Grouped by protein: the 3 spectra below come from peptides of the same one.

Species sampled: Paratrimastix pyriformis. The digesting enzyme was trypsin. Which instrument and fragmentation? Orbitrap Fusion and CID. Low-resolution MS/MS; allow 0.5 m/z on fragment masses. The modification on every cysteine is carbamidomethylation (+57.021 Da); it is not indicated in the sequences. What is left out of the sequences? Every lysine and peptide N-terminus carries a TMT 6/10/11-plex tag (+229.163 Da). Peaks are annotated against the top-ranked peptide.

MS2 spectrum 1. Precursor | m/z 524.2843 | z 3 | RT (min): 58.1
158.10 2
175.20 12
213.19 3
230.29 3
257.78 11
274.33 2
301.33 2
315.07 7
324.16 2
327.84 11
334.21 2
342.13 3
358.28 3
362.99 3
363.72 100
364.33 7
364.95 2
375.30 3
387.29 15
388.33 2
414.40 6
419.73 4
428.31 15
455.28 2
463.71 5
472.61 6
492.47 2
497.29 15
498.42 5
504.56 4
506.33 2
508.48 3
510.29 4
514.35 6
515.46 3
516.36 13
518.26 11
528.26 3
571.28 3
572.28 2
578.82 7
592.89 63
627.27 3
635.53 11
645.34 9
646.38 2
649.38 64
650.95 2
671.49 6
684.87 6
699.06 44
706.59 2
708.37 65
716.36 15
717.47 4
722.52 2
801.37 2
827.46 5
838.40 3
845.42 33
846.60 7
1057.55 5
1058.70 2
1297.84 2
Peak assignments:
y1	175.20
y3	387.29
y4	516.36
y5	645.34
y6	716.36
y7	845.42
y9	1057.55
b2	358.28
b3	514.35
b3 2+	257.78
b5 2+	363.72
b6 2+	428.31
b7 2+	463.71
b8 2+	528.26
b9 2+	592.89
b10 2+	649.38
b11 2+	699.06
y7-H2O 2+	414.40
b3-NH3	497.29
b5-H2O	708.37
b6-NH3	838.40
precursor-H2O 3+	518.26
y3 M+1	388.33
b3-NH3 M+1	498.42
y5 M+1	646.38
y6 M+1	717.47
y7 M+1	846.60
y9 M+1	1058.70
Rank 1: AGRPDEAEELVR (0.99)

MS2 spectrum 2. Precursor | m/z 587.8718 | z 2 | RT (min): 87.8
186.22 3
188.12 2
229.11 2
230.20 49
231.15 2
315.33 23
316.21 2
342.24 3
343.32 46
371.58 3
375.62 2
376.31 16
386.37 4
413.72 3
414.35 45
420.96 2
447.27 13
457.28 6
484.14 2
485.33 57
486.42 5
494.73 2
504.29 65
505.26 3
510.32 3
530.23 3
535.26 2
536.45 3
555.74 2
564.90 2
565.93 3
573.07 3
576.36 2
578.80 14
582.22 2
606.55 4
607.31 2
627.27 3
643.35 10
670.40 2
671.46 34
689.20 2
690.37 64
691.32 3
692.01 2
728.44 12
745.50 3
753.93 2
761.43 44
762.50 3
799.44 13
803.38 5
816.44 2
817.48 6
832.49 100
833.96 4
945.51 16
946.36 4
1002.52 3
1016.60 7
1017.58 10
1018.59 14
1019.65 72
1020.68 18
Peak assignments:
y1	376.31
y2	447.27
y3	504.29
y4	690.37
y5	761.43
y6	832.49
b1	343.32
b2	414.35
b3	485.33
b4	671.46
b5	728.44
b6	799.44
a1	315.33
a2	386.37
a3	457.28
a4	643.35
precursor-H2O 2+	578.80
y3 M+1	505.26
y4 M+1	691.32
y5 M+1	762.50
Rank 1: IAAWGAK (0.99)

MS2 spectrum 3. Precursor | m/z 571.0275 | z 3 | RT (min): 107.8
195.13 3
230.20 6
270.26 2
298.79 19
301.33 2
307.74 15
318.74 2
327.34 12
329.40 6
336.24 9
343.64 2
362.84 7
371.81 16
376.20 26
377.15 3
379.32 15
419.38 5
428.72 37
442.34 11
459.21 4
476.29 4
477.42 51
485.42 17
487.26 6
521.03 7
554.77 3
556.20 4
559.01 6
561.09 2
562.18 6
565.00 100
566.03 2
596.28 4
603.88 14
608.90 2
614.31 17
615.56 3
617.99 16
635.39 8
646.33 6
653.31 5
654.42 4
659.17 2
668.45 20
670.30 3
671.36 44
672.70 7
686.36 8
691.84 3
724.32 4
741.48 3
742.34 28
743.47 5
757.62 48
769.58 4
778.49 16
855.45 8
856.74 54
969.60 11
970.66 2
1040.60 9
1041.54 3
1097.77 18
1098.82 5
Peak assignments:
y1	376.20
y2	477.42
y3	614.31
y3 2+	307.74
y4	671.36
y4 2+	336.24
y5	742.34
y5 2+	371.81
y6	855.45
y10 2+	635.39
y11 2+	691.84
b2	442.34
b4	686.36
b5	757.62
b5 2+	379.32
b7	969.60
b7 2+	485.42
b8	1040.60
b9	1097.77
b10 2+	617.99
y2-H2O	459.21
y3-H2O	596.28
y4-H2O	653.31
y5-H2O	724.32
b7-H2O 2+	476.29
b6 2+ or y6 2+	428.72
b11 2+ or b4-H2O	668.45
precursor-H2O 3+	565.00
y1 M+1	377.15
y5 M+1	743.47
b7 M+1	970.66
b8 M+1	1041.54
b9 M+1	1098.82
Rank 1: VIPFAVIAGHTK (0.99)

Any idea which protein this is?
26S proteasome non-ATPase regulatory subunit 13 A (PAPYR_327, A0ABQ8UW10).

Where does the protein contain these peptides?
AGRPDEAEELVR (106-117), VIPFAVIAGHTK (288-299), IAAWGAK (351-357).

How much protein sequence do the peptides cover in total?
Of the 835 residues in the protein, the peptides cover 31, or 4%.